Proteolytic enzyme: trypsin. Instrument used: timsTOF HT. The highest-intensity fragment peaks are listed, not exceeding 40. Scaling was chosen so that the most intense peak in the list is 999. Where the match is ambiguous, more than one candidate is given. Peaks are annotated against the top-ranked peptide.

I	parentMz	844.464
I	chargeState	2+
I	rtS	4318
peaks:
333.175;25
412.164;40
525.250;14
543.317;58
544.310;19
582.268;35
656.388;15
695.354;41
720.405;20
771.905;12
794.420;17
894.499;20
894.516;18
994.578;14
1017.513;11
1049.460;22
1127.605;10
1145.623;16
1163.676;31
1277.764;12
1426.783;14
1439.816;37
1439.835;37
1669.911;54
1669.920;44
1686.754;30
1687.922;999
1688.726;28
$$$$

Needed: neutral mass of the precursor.
1686.913 Da, the result of (m/z minus 1.00728) times 2.

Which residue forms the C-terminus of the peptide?
Lysine, symbol K.

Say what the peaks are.
parent: 1687.922
y5: 543.317
b6: 695.354
b3: 412.164
y13: 1439.835
b5: 582.268
y11: 1163.676
y3: 333.175
y13 2+: 720.405
y8: 894.499
b7: 794.420
b10: 1145.623
y6: 656.388
b13: 1426.783
b4: 525.250
b10-H2O: 1127.605

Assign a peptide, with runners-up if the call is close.
[Gln->pyro-Glu]-QHYLGLVHTLPIADK (99%)

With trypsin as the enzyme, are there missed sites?
Zero missed sites.